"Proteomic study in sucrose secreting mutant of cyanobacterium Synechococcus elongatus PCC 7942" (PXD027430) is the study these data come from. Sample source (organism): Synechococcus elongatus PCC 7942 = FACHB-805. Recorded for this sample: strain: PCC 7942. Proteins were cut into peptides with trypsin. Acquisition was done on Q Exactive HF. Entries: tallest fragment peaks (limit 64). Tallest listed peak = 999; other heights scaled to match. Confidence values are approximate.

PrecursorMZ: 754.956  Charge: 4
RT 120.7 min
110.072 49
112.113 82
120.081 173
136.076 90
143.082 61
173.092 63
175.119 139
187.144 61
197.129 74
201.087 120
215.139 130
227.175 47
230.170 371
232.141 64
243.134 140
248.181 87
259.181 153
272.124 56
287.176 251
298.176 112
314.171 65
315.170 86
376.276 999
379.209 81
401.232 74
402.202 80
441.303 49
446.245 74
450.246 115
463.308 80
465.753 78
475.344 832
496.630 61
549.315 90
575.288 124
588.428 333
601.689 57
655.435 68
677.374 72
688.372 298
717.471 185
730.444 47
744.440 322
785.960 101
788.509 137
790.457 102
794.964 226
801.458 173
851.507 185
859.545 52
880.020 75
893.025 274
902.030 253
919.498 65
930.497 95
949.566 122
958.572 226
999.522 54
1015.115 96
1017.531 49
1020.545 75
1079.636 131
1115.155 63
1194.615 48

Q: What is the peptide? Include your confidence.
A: [TMT6plex]-TDEILESLK[TMT6plex]TLTLLEAAELVK[TMT6plex]
Match probability: 99%

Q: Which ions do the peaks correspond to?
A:
mz,ion
376.276,y1
475.344,y2
588.428,y3
717.471,y4
788.509,y5
859.545,y6
446.245,b2
575.288,b3
688.372,b4
801.458,b5
930.497,b6
1017.531,b7
744.440,b9++
794.964,b10++
851.507,b11++
902.030,b12++
958.572,b13++
1015.115,b14++
1079.636,b15++
1115.155,b16++
999.522,b7-H2O
785.960,b10-H2O++
893.025,b12-H2O++
949.566,b13-H2O++
143.082,AA internal
173.092,EA-CO internal
187.144,TL-CO internal
197.129,TL-H2O internal
201.087,EA internal
215.139,TL internal
227.175,IL internal
243.134,EI internal
272.124,EAA internal
314.171,LEA internal
230.170,intact tag

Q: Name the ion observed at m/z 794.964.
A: Identity of m/z 794.964: b10++ - the first 10 residues (TDEILESLKT), charge 2+.